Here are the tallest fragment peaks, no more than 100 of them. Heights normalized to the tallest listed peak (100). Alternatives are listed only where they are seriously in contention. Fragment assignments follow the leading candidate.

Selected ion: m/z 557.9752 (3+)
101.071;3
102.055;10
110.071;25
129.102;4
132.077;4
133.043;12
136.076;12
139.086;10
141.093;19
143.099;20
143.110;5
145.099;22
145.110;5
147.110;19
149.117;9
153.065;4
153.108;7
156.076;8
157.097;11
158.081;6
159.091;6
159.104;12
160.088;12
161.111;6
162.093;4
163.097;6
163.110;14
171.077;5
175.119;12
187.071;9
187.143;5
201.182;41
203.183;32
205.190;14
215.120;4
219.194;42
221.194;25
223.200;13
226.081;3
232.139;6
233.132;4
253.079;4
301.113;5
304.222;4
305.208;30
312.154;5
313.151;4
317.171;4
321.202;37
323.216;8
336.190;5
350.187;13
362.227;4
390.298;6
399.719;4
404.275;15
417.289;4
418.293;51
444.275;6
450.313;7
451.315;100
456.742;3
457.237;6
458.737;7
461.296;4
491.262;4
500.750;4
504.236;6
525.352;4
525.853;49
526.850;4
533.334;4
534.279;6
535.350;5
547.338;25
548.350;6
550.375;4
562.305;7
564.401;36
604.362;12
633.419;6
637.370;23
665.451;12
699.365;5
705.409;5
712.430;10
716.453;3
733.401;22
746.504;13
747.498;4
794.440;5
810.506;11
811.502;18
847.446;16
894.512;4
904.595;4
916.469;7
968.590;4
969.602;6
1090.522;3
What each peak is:
imm(E) 102.055
imm(C(cam)) 133.043
internal GEN 301.113
a1 390.298
b1 418.293
y1 451.315
b2 547.338
y2 564.401
b3 604.362
y3 665.451
a4 705.409
b4 733.401
b5 847.446
b7-H2O 1090.522
Rank 1: (itraq8)-LEGENC(cam)TLK(itraq8)
How sure: near certain, 99%
Next best: none in contention
Modifications: an iTRAQ 8-plex tag on the N-terminus, carbamidomethylation on C6 and an iTRAQ 8-plex tag on K9; Precursor mass error: -5.1 ppm; Cleavages seen: 8 of 8; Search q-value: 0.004; Protein: Elongation factor 1-delta protein (C7M84_015318, A0A3R7LWV0); Protein positions: 166-174; Species: Penaeus vannamei

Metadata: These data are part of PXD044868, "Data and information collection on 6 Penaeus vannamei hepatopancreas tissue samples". Sample source (organism): Penaeus vannamei. Conditions of this sample: material: hepatopancreas; treatment: white spot syndrome virus infection; time: 12 h post infection. Proteolysis was carried out with trypsin. Recorded on Q Exactive HF.